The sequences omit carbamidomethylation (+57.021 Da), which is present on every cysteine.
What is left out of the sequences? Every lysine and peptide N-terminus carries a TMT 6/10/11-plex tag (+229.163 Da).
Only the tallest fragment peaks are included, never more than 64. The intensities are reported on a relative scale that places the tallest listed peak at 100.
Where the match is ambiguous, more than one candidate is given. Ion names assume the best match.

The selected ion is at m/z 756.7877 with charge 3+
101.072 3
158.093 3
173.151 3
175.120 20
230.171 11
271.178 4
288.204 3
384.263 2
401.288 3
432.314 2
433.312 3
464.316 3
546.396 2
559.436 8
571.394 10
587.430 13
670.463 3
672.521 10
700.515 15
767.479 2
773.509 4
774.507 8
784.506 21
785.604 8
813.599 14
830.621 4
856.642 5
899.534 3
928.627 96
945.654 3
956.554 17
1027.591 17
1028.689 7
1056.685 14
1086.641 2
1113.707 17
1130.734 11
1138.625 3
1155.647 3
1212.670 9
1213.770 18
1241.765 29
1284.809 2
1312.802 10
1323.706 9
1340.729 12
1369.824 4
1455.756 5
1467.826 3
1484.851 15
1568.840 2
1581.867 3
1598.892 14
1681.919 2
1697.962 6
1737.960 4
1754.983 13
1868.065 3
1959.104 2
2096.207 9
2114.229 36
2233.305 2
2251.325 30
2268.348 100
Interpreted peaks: {"y1 +R": 175.120, "y2 +L": 288.204, "y3 +L": 401.288, "y5 +GL": 571.394, "y6 +V": 670.463, "y7 +N": 784.506, "y8 +D": 899.534, "y9 +G": 956.554, "y10 +A": 1027.591, "y11 +Q": 1155.647, "y12 +G": 1212.670, "y13 +Q": 1340.729, "y14 +D": 1455.756, "y15 +L": 1568.840, "y16 +L": 1681.919, "b1 +K": 587.430, "b2 +L": 700.515, "b3 +L": 813.599, "b4 +D": 928.627, "b5 +Q": 1056.685, "b6 +G": 1113.707, "b7 +Q": 1241.765, "b8 +A": 1312.802, "b9 +G": 1369.824, "b10 +D": 1484.851, "b11 +N": 1598.892, "b12 +V": 1697.962, "b13 +G": 1754.983, "b14 +L": 1868.065, "y1-NH3": 158.093, "y2-NH3": 271.178, "y3-NH3": 384.263, "y7-NH3": 767.479, "y11-NH3": 1138.625, "y13-NH3": 1323.706, "b10-NH3": 1467.826, "b11-NH3": 1581.867, "b13-NH3": 1737.960, "a1": 559.436, "a2": 672.521, "a3": 785.604, "a5": 1028.689, "a7": 1213.770, "a8": 1284.809, "precursor": 2268.348, "imm Q": 101.072, "cleaved tag": 230.171}
Peptide call: KLLDQGQAGDNVGLLLR
Confidence: near certain, 99%
Calculated monoisotopic mass: 2267.3367 Da
Precursor error: +2.0 ppm
Explained intensity: 82%
Bond coverage: 16 of 16
Organism: Cupriavidus necator
Observed mass: 2267.341 Da
Order not fixed by the main ion series: none

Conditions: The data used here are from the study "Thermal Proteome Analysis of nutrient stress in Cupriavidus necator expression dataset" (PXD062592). The sample is from Cupriavidus necator H16. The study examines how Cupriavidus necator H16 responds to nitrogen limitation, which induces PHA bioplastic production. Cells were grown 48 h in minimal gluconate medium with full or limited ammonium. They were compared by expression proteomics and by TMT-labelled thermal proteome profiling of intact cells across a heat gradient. Conditions of this sample: strain: H16; material: cells. Protease for the digest: trypsin. Source instrument: Q Exactive. Fragment peaks have been charge-reduced to 1+ wherever their charge could be determined.